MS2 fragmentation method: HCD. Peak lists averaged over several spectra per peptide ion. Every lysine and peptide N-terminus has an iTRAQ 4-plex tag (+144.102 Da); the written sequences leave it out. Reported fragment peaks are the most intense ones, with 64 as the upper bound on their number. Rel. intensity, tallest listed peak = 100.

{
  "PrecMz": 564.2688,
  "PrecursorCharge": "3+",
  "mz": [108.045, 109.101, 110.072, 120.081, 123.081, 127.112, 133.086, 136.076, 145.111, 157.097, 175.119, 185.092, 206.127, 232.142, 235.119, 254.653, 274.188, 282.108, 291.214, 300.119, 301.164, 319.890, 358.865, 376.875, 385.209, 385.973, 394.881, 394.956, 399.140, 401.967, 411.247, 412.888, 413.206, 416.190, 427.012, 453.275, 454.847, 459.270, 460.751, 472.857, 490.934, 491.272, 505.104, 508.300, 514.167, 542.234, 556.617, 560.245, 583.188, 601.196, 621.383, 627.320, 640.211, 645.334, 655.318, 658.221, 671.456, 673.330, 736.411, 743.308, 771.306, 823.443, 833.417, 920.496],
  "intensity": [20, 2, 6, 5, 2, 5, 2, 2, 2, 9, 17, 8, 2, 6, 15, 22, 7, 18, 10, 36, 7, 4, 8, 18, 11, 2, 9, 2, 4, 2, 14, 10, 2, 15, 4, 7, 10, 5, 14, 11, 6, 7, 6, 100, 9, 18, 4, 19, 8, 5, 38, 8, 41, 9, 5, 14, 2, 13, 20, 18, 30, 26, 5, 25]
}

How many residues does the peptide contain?
Number of residues: 14.

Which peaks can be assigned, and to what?
| m/z | ion |
|---|---|
| 175.12 | y1 |
| 274.19 | y2 |
| 411.25 | y3 |
| 206.13 | y3 2+ |
| 508.30 | y4 |
| 254.65 | y4 2+ |
| 621.38 | y5 |
| 736.41 | y6 |
| 823.44 | y7 |
| 920.50 | y8 |
| 460.75 | y8 2+ |
| 232.14 | b1 |
| 399.14 | b2 |
| 514.17 | b3 |
| 601.20 | b4 |
| 658.22 | b5 |
| 771.31 | b6 |
| 491.27 | y4-NH3 |
| 301.16 | b2-H3PO4 |
| 416.19 | b3-H3PO4 |
| 583.19 | b4-H2O |
| 560.25 | b5-H3PO4 |
| 640.21 | b5-H2O |
| 673.33 | b6-H3PO4 |
| 743.31 | a6 |
| 157.10 | PS-CO internal |
| 185.09 | PS internal |
| 235.12 | PH internal |
| 282.11 | PSD-H2O internal |
| 300.12 | PSD internal |
| 413.21 | LPSD internal |
| 110.07 | H immonium |
| 145.11 | intact tag |

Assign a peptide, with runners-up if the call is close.
SS(+79.97)DSGLPSDIPHVR (confidence 95%); alternatively S(+79.97)SDSGLPSDIPHVR (confidence 5%)
The doubt is over which residue is modified.

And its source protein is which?
Trem-like transcript 1 protein (Treml1, Q8K558), residues 228 to 241.

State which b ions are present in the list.
b1, b2, b3, b4, b5 and b6.